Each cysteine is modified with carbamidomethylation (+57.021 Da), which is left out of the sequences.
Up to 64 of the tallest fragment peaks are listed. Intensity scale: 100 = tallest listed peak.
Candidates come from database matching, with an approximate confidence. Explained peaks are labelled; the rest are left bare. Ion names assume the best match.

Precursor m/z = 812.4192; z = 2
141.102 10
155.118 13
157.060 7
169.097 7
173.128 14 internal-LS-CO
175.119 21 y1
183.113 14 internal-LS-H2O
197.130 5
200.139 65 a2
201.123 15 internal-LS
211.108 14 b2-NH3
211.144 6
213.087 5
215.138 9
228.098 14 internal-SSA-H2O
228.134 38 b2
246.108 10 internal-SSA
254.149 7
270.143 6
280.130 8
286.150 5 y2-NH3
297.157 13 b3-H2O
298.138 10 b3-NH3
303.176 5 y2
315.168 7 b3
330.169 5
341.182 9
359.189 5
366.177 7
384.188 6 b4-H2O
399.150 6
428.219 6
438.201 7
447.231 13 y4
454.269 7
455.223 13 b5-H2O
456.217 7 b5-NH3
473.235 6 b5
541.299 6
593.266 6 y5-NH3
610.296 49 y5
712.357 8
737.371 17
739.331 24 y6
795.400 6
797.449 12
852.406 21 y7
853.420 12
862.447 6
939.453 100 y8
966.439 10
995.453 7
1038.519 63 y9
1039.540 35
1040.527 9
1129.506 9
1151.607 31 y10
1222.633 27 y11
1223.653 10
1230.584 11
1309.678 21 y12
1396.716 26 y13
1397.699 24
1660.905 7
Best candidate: NLSSALVSIEYGSQR - 0.99
Modified residues: none
Chemical formula: C69H114N20O25
Mass error: -1.6 ppm
Cleavages seen: 12 of 14
Source protein: Inositol-1-monophosphatase (MMYC01_206251, A0A175VXN4)
Protein positions: 170-184
Organism: Madurella mycetomatis
Precursor neutral mass: 1622.824 Da
Order not fixed by the main ion series: N1-L2, G12-S13

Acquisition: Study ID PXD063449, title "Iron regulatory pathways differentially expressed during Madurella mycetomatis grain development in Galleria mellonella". Species sampled: Madurella mycetomatis. Conditions of this sample: strain: MM55; material: mycelia; treatment: iron limitation; time: 7 days; medium: iron-deplete yeast nitrogen base with glucose and glutamine, pH 6.5; extract: SDS lysate, FASP tryptic digest. The digesting enzyme was trypsin. Spectra were acquired by HCD fragmentation; the instrument was Q Exactive.